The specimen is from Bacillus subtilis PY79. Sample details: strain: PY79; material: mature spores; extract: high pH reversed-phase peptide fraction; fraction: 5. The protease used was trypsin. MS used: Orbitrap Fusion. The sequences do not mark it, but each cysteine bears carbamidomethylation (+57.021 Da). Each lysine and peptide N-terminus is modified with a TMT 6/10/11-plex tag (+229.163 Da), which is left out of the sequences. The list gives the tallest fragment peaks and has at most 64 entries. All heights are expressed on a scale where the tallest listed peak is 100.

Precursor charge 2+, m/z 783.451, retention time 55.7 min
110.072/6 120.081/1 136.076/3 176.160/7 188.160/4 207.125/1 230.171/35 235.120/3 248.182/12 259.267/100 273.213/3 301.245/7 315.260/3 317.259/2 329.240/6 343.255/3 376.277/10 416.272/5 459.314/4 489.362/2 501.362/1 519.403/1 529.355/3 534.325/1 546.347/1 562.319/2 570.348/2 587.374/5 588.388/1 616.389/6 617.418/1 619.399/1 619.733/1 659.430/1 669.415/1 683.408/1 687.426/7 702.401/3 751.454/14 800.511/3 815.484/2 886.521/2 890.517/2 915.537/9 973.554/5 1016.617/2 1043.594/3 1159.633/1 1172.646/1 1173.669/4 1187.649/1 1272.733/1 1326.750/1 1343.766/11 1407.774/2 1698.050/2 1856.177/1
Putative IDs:
  VSLSAIDQM[Oxidation]K [99%]
Modifications: oxidation on M9 | Chemical formula: C62[13C]8H122N14[15N]2O21S | Calculated mass: 1564.8900 Da | Protein's organism: Bacillus subtilis | Neutral mass: 1564.887 Da
What each peak is:
| m/z | ion |
|---|---|
| 230.171 | whole tag |
| 301.245 | a1 |
| 329.240 | b1 |
| 376.277 | y1 |
| 416.272 | b2 |
| 459.314 | y2-CH4SO |
| 501.362 | a3 |
| 529.355 | b3 |
| 587.374 | y3-CH4SO |
| 616.389 | b4 |
| 659.430 | a5 |
| 669.415 | b5-H2O |
| 687.426 | b5 |
| 702.401 | y4-CH4SO |
| 751.454 | precursor-CH4SO++ |
| 800.511 | b6 |
| 815.484 | y5-CH4SO |
| 886.521 | y6-CH4SO |
| 915.537 | b7 |
| 973.554 | y7-CH4SO |
| 1043.594 | b8 |
| 1173.669 | y9-CH4SO |